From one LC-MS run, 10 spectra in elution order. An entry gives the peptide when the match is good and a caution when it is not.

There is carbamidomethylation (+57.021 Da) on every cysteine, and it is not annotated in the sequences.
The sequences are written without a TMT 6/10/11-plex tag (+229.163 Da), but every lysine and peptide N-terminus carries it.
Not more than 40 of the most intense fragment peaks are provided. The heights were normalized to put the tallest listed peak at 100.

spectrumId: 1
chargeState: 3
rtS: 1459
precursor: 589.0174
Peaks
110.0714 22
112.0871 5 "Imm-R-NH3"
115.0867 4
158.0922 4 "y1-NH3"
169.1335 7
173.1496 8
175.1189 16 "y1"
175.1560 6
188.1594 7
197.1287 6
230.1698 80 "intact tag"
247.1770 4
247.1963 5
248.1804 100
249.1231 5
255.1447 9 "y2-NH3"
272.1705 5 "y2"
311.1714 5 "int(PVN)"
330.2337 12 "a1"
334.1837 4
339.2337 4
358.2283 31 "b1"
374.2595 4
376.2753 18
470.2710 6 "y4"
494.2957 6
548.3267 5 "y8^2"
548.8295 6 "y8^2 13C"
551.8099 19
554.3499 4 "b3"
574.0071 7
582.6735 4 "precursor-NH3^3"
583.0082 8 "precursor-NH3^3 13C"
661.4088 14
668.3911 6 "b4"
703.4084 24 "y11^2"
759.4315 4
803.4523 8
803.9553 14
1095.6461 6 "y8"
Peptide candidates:
1. QPVNPGNKPTPR at M+2 [very high, 99%]
Explained intensity: 46%
Observed mass: 1764.030 Da (M+2 peak)

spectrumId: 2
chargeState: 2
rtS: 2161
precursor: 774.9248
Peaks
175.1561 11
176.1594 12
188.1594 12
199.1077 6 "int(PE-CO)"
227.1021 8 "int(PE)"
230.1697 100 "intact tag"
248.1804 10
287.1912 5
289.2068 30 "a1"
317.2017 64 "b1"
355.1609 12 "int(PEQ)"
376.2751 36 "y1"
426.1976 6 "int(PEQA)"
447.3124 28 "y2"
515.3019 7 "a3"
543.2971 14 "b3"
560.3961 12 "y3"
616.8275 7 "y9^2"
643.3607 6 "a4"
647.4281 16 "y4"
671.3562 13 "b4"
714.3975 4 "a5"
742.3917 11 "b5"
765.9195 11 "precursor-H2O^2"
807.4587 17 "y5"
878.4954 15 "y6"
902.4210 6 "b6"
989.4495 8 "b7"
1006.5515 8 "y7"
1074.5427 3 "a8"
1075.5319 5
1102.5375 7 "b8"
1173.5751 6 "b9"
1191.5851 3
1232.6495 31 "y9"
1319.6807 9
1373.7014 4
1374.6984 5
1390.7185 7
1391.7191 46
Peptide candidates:
1. SPEQACSLAK [very high, 99%]
Explained intensity: 79%
Observed mass: 1547.835 Da

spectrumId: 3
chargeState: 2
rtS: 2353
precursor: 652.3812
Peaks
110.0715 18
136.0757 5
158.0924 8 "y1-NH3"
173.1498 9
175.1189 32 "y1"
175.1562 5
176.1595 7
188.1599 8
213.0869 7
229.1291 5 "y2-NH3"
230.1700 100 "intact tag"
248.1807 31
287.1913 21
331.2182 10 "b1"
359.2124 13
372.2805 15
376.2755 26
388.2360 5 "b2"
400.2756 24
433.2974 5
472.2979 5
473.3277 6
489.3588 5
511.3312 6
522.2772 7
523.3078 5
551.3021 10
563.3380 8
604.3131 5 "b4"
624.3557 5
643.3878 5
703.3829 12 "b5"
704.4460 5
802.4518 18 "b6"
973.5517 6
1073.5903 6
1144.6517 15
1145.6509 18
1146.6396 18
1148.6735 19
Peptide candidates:
1. TGESVVIAAAR at M+1 [very high, 99%]
Explained intensity: 36%
Observed mass: 1302.748 Da (M+1 peak)

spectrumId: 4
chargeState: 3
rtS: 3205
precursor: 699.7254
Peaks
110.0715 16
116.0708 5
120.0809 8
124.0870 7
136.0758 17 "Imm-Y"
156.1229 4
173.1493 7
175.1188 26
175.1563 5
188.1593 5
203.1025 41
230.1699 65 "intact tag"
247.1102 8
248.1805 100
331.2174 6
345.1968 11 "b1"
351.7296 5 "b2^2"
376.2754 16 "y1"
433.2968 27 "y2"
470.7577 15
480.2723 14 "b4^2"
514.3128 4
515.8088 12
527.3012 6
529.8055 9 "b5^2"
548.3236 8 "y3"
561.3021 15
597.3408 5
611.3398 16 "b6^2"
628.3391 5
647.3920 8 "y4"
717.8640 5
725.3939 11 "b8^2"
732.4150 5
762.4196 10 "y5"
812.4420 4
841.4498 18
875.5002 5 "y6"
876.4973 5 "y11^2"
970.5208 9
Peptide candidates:
1. DKPCVYIDVDGK at M+1 [very high, 99%]
Explained intensity: 40%
Observed mass: 2096.154 Da (M+1 peak)

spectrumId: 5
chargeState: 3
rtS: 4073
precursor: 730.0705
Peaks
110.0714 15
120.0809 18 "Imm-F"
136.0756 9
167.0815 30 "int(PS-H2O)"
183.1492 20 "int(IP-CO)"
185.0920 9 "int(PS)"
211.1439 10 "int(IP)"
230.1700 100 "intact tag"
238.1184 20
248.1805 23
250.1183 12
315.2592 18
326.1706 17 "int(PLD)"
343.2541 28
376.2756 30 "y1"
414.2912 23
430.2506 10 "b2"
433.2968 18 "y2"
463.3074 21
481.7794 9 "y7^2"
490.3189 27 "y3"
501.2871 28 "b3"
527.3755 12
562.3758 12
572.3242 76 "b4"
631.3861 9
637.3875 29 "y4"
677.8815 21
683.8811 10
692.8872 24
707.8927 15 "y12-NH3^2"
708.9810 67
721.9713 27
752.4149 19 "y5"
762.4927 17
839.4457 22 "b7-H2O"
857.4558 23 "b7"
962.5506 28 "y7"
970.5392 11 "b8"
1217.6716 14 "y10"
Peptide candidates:
1. EAAAPSTIPSAPLDFGGK at M+1 [very high, 99%]
Explained intensity: 61%
Observed mass: 2187.190 Da (M+1 peak)

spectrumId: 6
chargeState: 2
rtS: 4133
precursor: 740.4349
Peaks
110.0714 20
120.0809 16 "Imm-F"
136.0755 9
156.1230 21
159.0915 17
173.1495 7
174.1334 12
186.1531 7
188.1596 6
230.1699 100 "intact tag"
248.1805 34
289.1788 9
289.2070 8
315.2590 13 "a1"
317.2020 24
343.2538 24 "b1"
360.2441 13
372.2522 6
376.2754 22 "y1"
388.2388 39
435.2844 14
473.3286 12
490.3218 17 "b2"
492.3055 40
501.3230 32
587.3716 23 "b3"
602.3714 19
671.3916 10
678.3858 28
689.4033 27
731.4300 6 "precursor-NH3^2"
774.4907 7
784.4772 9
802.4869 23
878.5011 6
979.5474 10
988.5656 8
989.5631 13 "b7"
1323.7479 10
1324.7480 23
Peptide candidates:
1. IFPASFPNK at M+1 [moderate, 65%]
2. IFPASFPN(deam)K [very low, 25%]
Observed mass: 1478.855 Da (M+1 peak)

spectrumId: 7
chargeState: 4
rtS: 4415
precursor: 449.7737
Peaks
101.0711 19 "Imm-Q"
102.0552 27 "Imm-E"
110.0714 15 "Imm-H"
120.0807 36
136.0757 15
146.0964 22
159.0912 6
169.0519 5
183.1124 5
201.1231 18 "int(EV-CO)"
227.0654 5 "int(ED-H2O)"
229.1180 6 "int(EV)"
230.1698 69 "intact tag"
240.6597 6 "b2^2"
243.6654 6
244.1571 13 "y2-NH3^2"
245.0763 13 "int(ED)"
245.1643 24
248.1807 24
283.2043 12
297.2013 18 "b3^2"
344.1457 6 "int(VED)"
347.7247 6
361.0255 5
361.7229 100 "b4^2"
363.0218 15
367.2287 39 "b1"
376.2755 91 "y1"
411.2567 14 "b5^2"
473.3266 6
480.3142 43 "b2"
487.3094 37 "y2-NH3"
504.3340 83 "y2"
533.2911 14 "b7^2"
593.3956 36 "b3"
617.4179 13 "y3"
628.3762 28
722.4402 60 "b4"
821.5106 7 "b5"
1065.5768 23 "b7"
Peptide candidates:
1. HLLEVEDLLQK at M+1 [very high, 99%]
Explained intensity: 78%
Observed mass: 1795.066 Da (M+1 peak)

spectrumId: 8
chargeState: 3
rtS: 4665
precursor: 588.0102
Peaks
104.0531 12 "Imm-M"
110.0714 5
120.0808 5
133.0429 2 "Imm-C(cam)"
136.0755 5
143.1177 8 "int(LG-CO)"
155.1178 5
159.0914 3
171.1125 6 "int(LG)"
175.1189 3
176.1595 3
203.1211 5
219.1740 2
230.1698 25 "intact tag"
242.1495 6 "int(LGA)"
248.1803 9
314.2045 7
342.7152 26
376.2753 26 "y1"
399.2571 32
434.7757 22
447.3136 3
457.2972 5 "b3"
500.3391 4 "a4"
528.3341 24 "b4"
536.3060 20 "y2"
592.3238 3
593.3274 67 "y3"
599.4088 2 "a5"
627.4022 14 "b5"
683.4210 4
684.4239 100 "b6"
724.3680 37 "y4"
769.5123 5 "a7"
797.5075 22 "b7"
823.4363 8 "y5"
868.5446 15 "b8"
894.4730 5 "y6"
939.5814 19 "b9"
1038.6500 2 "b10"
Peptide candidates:
1. GLGAVGLAAVMGCK [very high, 99%]
Explained intensity: 75%
Observed mass: 1761.009 Da

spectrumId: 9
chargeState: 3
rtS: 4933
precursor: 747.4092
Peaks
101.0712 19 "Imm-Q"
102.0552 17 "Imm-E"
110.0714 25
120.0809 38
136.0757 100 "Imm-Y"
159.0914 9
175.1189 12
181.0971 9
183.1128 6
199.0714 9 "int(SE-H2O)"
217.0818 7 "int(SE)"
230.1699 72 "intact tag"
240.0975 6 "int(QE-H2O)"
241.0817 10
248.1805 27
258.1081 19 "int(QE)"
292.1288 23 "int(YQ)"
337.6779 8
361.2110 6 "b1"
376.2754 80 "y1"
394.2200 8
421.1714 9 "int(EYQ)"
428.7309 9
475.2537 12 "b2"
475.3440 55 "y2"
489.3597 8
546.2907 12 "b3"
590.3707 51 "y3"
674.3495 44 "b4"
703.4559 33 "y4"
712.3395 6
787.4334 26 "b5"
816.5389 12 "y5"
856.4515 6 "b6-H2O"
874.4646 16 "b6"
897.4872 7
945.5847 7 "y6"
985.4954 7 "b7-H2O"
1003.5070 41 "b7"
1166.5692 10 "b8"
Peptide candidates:
1. MNAQLSEYQELLDVK at M+1 [very high, 99%]
Explained intensity: 79%
Observed mass: 2239.206 Da (M+1 peak)

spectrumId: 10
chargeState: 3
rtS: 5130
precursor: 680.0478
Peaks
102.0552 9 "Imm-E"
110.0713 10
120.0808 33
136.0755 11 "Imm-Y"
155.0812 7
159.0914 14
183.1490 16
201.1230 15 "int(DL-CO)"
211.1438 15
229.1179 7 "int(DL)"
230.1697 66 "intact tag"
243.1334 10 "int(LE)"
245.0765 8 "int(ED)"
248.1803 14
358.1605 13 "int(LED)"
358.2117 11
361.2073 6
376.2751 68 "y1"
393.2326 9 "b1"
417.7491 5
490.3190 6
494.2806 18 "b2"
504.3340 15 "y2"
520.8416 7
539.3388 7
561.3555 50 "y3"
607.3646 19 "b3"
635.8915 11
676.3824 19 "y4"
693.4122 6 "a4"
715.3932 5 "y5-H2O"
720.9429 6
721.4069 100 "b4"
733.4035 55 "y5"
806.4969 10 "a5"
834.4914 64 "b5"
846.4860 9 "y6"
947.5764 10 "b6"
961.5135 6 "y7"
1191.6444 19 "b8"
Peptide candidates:
1. YTLNILEDLGDGQK at M+1 [very high, 99%]
Explained intensity: 79%
Observed mass: 2037.122 Da (M+1 peak)

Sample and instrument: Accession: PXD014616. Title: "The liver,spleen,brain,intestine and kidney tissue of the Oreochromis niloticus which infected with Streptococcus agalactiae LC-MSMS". Species sampled: Oreochromis niloticus niloticus. The sample: fraction: 10. The digest was prepared with trypsin. The instrument in this experiment was Q Exactive; ions were fragmented by HCD.